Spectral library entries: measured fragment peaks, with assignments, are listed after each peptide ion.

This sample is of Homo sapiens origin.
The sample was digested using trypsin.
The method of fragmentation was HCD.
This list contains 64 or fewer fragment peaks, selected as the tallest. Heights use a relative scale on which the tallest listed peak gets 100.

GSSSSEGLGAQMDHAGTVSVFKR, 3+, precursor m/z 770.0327
129.102 = 6%
145.060 = 9% = b2
147.076 = 4% = internal SS-CO
157.060 = 7% = internal SS-H2O
175.070 = 4% = internal SS
175.118 = 17% = y1
196.070 = 7%
214.081 = 18% = b3-H2O
244.091 = 5%
256.091 = 10% = internal SEG-H2O
274.102 = 8% = internal SEG
283.102 = 12%
301.113 = 12% = b4-H2O
335.096 = 5%
343.124 = 6%
370.133 = 6%
388.145 = 6% = b5-H2O
450.279 = 9% = y3
464.140 = 5%
499.176 = 10%
517.187 = 5% = b6-H2O
551.309 = 8% = y10++
636.382 = 13% = y5
640.251 = 5%
669.279 = 7%
674.343 = 8% = y12++
687.294 = 5% = b8-H2O
710.006 = 10%
729.364 = 7% = y13-H2O++
729.863 = 9% = y13-NH3++
735.452 = 7% = y6
738.369 = 9% = y13++
752.360 = 5%
758.027 = 5%
758.692 = 5%
764.029 = 5% = p-H2O+++
773.887 = 14% = y14++
774.390 = 15% = y14++ isotope
793.392 = 4% = y15-H2O++
793.891 = 8% = y15-NH3++
802.400 = 100% = y15++
836.497 = 5% = y7
858.941 = 27% = y16++
878.449 = 6% = y17-H2O++
878.937 = 6% = y17-NH3++
879.449 = 6%
887.453 = 97% = y17++
889.434 = 4%
893.514 = 28% = y8
942.966 = 13% = y18-H2O++
943.469 = 18% = y18-NH3++
951.974 = 32% = y18++
952.476 = 42% = y18++ isotope
964.551 = 18% = y9
986.492 = 4% = y19-H2O++
986.984 = 6% = y19-NH3++
995.488 = 39% = y19++
1039.007 = 20% = y20++
1082.524 = 12% = y21++
1101.612 = 18% = y10
1122.566 = 6%
1123.553 = 13%
1216.641 = 9% = y11
1347.681 = 6% = y12
Confidence: 0.99

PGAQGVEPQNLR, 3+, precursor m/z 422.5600
110.072 = 5%
111.232 = 7%
115.087 = 5%
120.081 = 3%
129.095 = 3%
129.103 = 26%
130.050 = 6%
130.087 = 3%
136.076 = 12%
147.114 = 4%
155.082 = 6% = b2
172.108 = 3%
175.119 = 32% = y1
181.097 = 4%
187.145 = 23%
199.674 = 3%
201.122 = 3%
209.092 = 14%
215.139 = 3%
226.120 = 29% = b3
227.576 = 3%
233.127 = 6%
240.134 = 4%
241.640 = 8%
243.147 = 6%
247.554 = 2%
257.125 = 3% = internal GAQ
266.114 = 5%
283.141 = 4%
288.203 = 15% = y2
295.142 = 10%
305.669 = 3% = y5-NH3++
309.158 = 3%
314.148 = 5% = internal GAQG
314.183 = 55% = y5++
323.137 = 41%
329.196 = 3%
337.149 = 4% = b4-NH3
340.161 = 5% = internal PQN
354.178 = 26% = b4
356.191 = 3% = internal QNL
366.178 = 8%
385.220 = 4% = y3-NH3
392.612 = 3%
393.188 = 5% = b5-H2O
394.173 = 15% = b5-NH3
402.246 = 36% = y3
411.199 = 36% = b5
444.902 = 8%
465.248 = 4%
482.274 = 13% = a6
496.265 = 3%
510.271 = 21% = b6
512.291 = 6%
513.280 = 16% = y4-NH3
530.309 = 28% = y4
541.284 = 4%
559.294 = 4%
627.359 = 100% = y5
630.324 = 17%
639.314 = 5% = b7
643.427 = 4%
738.390 = 24% = y6-H2O
756.401 = 4% = y6
Confidence: 0.99

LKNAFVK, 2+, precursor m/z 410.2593
110.072 = 2%
111.278 = 2%
120.081 = 17% = immonium F
120.088 = 1%
127.087 = 2%
129.103 = 100% = y1-H2O
130.087 = 13% = y1-NH3
136.076 = 2%
147.113 = 16% = y1
155.082 = 1%
155.119 = 1%
158.092 = 2% = internal NA-CO
171.114 = 1%
171.150 = 2%
175.120 = 7%
185.165 = 3%
186.087 = 2% = internal NA
193.583 = 1%
197.165 = 2%
208.109 = 1%
219.114 = 2% = internal AF
219.149 = 2%
226.120 = 2%
228.172 = 2% = y2-H2O
242.187 = 5% = b2
246.181 = 13% = y2
249.123 = 1%
253.941 = 1%
264.875 = 1%
295.014 = 1%
297.156 = 1%
305.161 = 4%
305.991 = 2%
316.130 = 3%
333.156 = 33% = internal NAF
343.211 = 1%
345.203 = 3% = y6-NH3++
351.137 = 1%
353.718 = 12% = y6++
359.617 = 1%
361.185 = 1%
393.251 = 9% = y3
432.225 = 6% = internal NAFV
445.088 = 3%
445.145 = 3%
461.252 = 2% = internal KNAF
464.290 = 6% = y4
514.310 = 3%
543.291 = 2%
545.303 = 2%
560.322 = 2%
561.306 = 8% = y5-NH3
575.318 = 2%
578.331 = 51% = y5
589.296 = 2%
605.321 = 2%
606.331 = 3%
706.424 = 15% = y6
715.375 = 3%
Confidence: 0.99

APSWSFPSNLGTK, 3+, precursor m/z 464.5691
120.081 = 100% = immonium F
129.103 = 7% = y1-H2O
130.066 = 18%
130.087 = 5% = y1-NH3
141.103 = 9% = a2
147.113 = 8% = y1
157.098 = 7% = internal PS-CO
159.092 = 17% = immonium W
167.082 = 5% = internal PS-H2O
169.098 = 8% = b2
185.093 = 11% = internal PS
202.083 = 3% = internal SN
202.119 = 4%
207.113 = 3%
228.134 = 3% = a3
238.119 = 5% = b3-H2O
246.124 = 6% = internal SW-CO
248.161 = 6% = y2
256.130 = 5% = b3
274.120 = 8% = internal SW
281.125 = 4% = internal PSN-H2O
287.171 = 3% = y3-H2O
299.135 = 9% = internal PSN
305.183 = 24% = y3
307.141 = 5%
325.152 = 5%
343.141 = 4%
343.177 = 4%
349.697 = 3% = y7-H2O++
350.190 = 3% = y7-NH3++
353.161 = 7% = internal PSW-H2O
358.701 = 31% = y7++
371.172 = 6% = internal PSW
382.173 = 3%
384.225 = 4%
412.225 = 3%
414.222 = 3%
418.267 = 15% = y4
440.193 = 12%
442.211 = 3% = b4
448.254 = 6%
458.203 = 7% = internal PSWS
483.235 = 3%
493.220 = 6%
501.247 = 5% = a5
511.232 = 20% = b5-H2O
515.286 = 4% = y5-NH3
519.291 = 5%
529.242 = 15% = b5
532.310 = 17% = y5
552.280 = 3%
587.261 = 3%
601.333 = 6% = y6-H2O
602.321 = 5% = y6-NH3
619.342 = 39% = y6
629.327 = 17%
630.321 = 8%
648.317 = 5% = a6
658.300 = 6% = b6-H2O
676.310 = 8% = b6
681.361 = 4%
698.385 = 20% = y7-H2O
716.395 = 54% = y7
932.485 = 4% = y9-H2O
Confidence: 0.99